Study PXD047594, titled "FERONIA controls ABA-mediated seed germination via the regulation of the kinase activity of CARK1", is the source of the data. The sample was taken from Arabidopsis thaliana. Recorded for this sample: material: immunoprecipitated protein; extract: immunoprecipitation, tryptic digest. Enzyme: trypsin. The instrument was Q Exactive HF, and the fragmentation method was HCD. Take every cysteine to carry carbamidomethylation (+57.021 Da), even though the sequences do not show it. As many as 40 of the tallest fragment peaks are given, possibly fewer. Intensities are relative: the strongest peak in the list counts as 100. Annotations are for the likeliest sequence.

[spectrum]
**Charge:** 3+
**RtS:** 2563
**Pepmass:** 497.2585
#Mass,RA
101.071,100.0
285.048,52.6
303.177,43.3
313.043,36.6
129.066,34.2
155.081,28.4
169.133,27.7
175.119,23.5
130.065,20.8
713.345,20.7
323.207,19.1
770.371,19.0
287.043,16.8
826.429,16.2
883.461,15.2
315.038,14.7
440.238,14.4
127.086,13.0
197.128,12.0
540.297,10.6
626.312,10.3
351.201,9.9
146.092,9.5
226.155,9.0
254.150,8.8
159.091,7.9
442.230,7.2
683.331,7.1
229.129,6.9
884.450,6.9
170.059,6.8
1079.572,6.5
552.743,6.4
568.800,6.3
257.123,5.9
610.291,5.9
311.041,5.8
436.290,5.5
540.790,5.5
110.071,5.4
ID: no peptide assigned
Measured neutral mass: 1488.754 Da